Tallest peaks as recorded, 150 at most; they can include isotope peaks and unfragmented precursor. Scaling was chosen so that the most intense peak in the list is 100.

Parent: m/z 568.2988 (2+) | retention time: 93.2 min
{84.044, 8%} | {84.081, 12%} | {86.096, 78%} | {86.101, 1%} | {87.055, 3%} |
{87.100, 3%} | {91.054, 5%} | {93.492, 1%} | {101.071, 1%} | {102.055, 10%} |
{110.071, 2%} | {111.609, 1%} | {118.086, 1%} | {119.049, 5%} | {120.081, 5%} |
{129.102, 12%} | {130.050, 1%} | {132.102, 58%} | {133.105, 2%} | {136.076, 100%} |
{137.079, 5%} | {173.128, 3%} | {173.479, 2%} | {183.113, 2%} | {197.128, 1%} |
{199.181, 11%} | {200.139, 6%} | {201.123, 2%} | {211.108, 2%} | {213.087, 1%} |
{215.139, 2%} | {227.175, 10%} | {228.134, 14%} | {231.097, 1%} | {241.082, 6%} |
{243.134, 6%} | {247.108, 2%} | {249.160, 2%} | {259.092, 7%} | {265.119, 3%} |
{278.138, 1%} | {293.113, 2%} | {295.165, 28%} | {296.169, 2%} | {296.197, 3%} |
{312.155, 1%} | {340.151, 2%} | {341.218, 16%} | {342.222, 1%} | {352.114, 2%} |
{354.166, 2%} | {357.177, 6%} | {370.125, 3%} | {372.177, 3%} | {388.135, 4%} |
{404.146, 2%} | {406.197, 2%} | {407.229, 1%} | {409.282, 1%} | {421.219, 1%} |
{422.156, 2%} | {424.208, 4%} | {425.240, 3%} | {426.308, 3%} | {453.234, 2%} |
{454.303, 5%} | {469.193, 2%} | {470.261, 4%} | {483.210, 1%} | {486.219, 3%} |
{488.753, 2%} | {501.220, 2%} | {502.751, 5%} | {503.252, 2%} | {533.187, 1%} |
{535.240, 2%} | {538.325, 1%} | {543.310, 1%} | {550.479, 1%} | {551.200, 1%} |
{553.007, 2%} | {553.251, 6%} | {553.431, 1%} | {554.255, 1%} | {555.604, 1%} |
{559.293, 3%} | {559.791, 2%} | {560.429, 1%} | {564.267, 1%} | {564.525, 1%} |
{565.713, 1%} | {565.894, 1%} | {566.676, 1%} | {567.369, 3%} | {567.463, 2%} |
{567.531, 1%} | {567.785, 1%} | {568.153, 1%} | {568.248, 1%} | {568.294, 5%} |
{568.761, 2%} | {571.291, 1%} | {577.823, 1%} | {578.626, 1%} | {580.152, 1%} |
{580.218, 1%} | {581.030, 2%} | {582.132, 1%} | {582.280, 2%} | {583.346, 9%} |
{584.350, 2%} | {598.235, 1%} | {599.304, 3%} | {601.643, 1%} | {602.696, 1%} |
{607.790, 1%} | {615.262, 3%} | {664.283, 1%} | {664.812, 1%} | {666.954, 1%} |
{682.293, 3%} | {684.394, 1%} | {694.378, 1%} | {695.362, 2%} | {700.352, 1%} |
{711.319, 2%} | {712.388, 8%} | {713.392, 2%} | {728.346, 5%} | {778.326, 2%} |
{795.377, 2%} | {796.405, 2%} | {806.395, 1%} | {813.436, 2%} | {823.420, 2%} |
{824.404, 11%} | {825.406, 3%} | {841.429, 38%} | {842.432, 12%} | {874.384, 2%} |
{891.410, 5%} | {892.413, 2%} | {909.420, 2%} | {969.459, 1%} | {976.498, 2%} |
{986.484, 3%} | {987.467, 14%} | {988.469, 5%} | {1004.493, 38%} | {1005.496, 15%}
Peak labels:
* 84.044 = immonium E-H2O
* 86.096 = immonium L/I
* 87.055 = immonium N
* 87.100 = immonium L/I+i
* 102.055 = immonium E
* 132.102 = y1
* 133.105 = y1+i
* 136.076 = immonium Y
* 137.079 = immonium Y+i
* 199.181 = a2
* 200.139 = internal-LN-CO
* 215.139 = internal-LE-CO
* 227.175 = b2
* 228.134 = internal-LN
* 231.097 = internal-EE-CO
* 241.082 = internal-EE-H2O
* 243.134 = internal-LE
* 259.092 = internal-EE
* 265.119 = internal-EY-CO
* 293.113 = internal-EY
* 295.165 = y2
* 296.169 = y2+i
* 341.218 = b3
* 342.222 = b3+i
* 354.166 = internal-LEE-H2O
* 357.177 = internal-NLE
* 370.125 = internal-EEE-H2O
* 372.177 = internal-LEE
* 388.135 = internal-EEE
* 404.146 = internal-EEY-H2O
* 406.197 = y3-H2O
* 422.156 = internal-EEY
* 424.208 = y3
* 426.308 = a4
* 454.303 = b4
* 470.261 = internal-LNLE
* 486.219 = internal-NLEE
* 501.220 = internal-LEEE
* 535.240 = y4-H2O
* 551.200 = internal-EEEY
* 553.251 = y4
* 554.255 = y4+i
* 559.293 = precursor-H2O²⁺
* 559.791 = precursor-H2O²⁺+i
* 568.294 = precursor²⁺
* 583.346 = b5
* 584.350 = b5+i
* 664.283 = y5-H2O
* 682.293 = y5
* 684.394 = a6
* 694.378 = b6-H2O
* 695.362 = b6-NH3
* 712.388 = b6
* 713.392 = b6+i
* 795.377 = y6
* 813.436 = a7
* 823.420 = b7-H2O
* 824.404 = b7-NH3
* 825.406 = b7-NH3+i
* 841.429 = b7
* 842.432 = b7+i
* 891.410 = y7-H2O
* 892.413 = y7-H2O+i
* 909.420 = y7
* 976.498 = a8
* 986.484 = b8-H2O
* 987.467 = b8-NH3
* 988.469 = b8-NH3+i
* 1004.493 = b8
* 1005.496 = b8+i
Top candidate: ILNLEEEYL
Posterior probability: 0.99
Modifications: none | Chemical formula: C52H82N10O18 | Monoisotopic mass: 1134.5809 Da | Protein: Vigilin (HDLBP, Q00341) | Position in protein: 1190-1198 | Taxon: Homo sapiens | Measured neutral mass: 1134.583 Da

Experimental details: Taxon: Homo sapiens. Prep note: protease digestion skipped. The peptide ions were fragmented by HCD; the mass spectrometer was Orbitrap Fusion.